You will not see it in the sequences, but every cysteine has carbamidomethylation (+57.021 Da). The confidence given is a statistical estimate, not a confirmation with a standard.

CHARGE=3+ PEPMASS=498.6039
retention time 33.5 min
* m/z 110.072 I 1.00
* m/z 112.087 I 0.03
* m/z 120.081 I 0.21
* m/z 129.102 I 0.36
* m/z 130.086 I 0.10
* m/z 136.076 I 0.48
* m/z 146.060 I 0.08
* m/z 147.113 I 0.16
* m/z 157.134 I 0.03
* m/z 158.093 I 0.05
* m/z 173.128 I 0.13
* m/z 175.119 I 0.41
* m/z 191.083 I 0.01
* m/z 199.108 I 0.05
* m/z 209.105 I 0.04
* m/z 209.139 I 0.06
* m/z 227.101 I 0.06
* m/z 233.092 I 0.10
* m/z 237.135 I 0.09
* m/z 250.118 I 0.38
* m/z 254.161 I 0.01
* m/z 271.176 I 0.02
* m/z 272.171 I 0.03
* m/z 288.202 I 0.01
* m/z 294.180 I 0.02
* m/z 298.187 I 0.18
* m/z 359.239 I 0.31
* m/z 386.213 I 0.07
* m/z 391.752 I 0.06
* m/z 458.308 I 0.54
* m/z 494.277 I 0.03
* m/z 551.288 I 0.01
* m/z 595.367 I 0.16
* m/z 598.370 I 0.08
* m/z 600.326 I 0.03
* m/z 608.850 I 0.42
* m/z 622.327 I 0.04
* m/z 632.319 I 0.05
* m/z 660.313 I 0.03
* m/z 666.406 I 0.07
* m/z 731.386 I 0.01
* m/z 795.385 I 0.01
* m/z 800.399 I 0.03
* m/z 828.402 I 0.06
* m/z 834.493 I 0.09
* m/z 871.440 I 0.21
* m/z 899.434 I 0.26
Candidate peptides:
  NYPREPAAHVAIR | 99%
Modifications: none
Monoisotopic mass: 1492.7899 Da
Cleavages seen: 8 of 12
Residues the ladder does not order: N1-Y2, P3-E5, P6-A7
Matched peaks:
* m/z 110.072 I 1.00 [imm. H]
* m/z 112.087 I 0.03 [imm. R-NH3]
* m/z 120.081 I 0.21 [?]
* m/z 129.102 I 0.36 [?]
* m/z 130.086 I 0.10 [?]
* m/z 136.076 I 0.48 [imm. Y]
* m/z 146.060 I 0.08 [?]
* m/z 147.113 I 0.16 [?]
* m/z 157.134 I 0.03 [?]
* m/z 158.093 I 0.05 [y1-NH3]
* m/z 173.128 I 0.13 [?]
* m/z 175.119 I 0.41 [y1]
* m/z 191.083 I 0.01 [?]
* m/z 199.108 I 0.05 [int EP-CO]
* m/z 209.105 I 0.04 [int AH]
* m/z 209.139 I 0.06 [int HV-CO]
* m/z 227.101 I 0.06 [int EP]
* m/z 233.092 I 0.10 [?]
* m/z 237.135 I 0.09 [int HV]
* m/z 250.118 I 0.38 [a2]
* m/z 254.161 I 0.01 [int PR]
* m/z 271.176 I 0.02 [y2-NH3]
* m/z 272.171 I 0.03 [?]
* m/z 288.202 I 0.01 [y2]
* m/z 294.180 I 0.02 [?]
* m/z 298.187 I 0.18 [y5++]
* m/z 359.239 I 0.31 [y3]
* m/z 386.213 I 0.07 [?]
* m/z 391.752 I 0.06 [?]
* m/z 458.308 I 0.54 [y4]
* m/z 494.277 I 0.03 [?]
* m/z 551.288 I 0.01 [?]
* m/z 595.367 I 0.16 [y5]
* m/z 598.370 I 0.08 [?]
* m/z 600.326 I 0.03 [y11-NH3++]
* m/z 608.850 I 0.42 [y11++]
* m/z 622.327 I 0.04 [int PREPAA]
* m/z 632.319 I 0.05 [a5]
* m/z 660.313 I 0.03 [b5]
* m/z 666.406 I 0.07 [y6]
* m/z 731.386 I 0.01 [?]
* m/z 795.385 I 0.01 [?]
* m/z 800.399 I 0.03 [a7]
* m/z 828.402 I 0.06 [b7]
* m/z 834.493 I 0.09 [y8]
* m/z 871.440 I 0.21 [a8]
* m/z 899.434 I 0.26 [b8]

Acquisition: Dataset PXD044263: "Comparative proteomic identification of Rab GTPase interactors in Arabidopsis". In terms of species, the sample is from Arabidopsis thaliana. The sample: strain: Col-0; material: roots; treatment: naphthyl acetic acid; dose: 5 µM; time: 3 days after treatment (17 days growth); medium: 0.3x Murashige and Skoog, 1% sucrose, liquid; extract: anti-GFP co-immunoprecipitation of crosslinked microsomes. The digest was prepared with trypsin. Source instrument: Q Exactive.